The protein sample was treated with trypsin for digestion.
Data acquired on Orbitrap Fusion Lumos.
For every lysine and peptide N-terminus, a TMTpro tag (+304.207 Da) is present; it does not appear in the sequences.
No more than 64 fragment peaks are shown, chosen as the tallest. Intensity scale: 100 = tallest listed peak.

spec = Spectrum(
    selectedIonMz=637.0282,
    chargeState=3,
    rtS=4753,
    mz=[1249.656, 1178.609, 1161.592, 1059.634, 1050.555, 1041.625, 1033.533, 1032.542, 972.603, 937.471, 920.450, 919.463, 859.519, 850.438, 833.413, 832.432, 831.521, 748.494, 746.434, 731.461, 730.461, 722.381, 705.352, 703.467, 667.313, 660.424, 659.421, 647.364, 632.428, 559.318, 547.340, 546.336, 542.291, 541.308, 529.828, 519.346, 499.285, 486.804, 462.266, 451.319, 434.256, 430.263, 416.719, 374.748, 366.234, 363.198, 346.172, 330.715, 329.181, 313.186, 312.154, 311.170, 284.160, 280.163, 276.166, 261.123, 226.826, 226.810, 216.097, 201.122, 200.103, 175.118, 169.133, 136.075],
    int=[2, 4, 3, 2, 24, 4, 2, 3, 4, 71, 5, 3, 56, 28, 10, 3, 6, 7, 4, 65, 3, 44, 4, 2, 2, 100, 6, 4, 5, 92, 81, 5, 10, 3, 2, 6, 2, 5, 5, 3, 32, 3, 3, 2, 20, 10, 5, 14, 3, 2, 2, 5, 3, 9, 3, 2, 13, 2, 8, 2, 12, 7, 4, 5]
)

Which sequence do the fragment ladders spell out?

In neutral form, the 3+ precursor at m/z 637.0282 has a mass of 1908.063 Da.

y ladder as read from the C-terminus, with water plus a proton (19.018) as the base:
y1 175.118: +156.100 = R
y2 276.166: +101.048 = T
y3 363.198: +87.032 = S
y4 462.266: +99.068 = V
y5 559.318: +97.052 = P
y6 722.381: +163.063 = Y
y7 850.438: +128.057 = Q
y8 937.471: +87.033 = S
y9 1050.555: +113.084 = L/I
y10 1178.609: +128.054 = Q
y11 1249.656: +71.047 = A
From the last y ion to the whole peptide (MH+): 659.41 = residues left unassigned

b fragments, read from the N-terminus, starting with one proton (1.007):
b1 434.256: +433.249 = E with the terminal +304.21
b2 547.340: +113.084 = L/I
b3 660.424: +113.084 = L/I
b4 731.461: +71.037 = A
b5 859.519: +128.058 = Q
b6 972.603: +113.084 = L/I
b7 1059.634: +87.031 = S

EILAQLSQYPVSTR matches; calculated mass 1908.064 Da. Caveat: nothing in these steps tells L from I.

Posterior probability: 0.99
Ion assignments:
- 136.075: Imm-Y
- 175.118: y1
- 200.103: internal AQ
- 201.122: internal LS
- 216.097: internal SQ
- 261.123: internal YP
- 276.166: y2
- 280.163: y5++
- 284.160: internal PVS
- 311.170: internal QLS-H2O
- 313.186: internal LAQ
- 329.181: internal QLS
- 346.172: y3-NH3
- 363.198: y3
- 416.719: y7-H2O++
- 434.256: b1
- 462.266: y4
- 519.346: a2
- 541.308: y5-H2O
- 542.291: y5-NH3
- 547.340: b2
- 559.318: y5
- 632.428: a3
- 660.424: b3
- 703.467: a4
- 705.352: y6-NH3
- 722.381: y6
- 731.461: b4
- 831.521: a5
- 832.432: y7-H2O
- 833.413: y7-NH3
- 850.438: y7
- 859.519: b5
- 919.463: y8-H2O
- 920.450: y8-NH3
- 937.471: y8
- 972.603: b6
- 1032.542: y9-H2O
- 1033.533: y9-NH3
- 1041.625: b7-H2O
- 1050.555: y9
- 1059.634: b7
- 1161.592: y10-NH3
- 1178.609: y10
- 1249.656: y11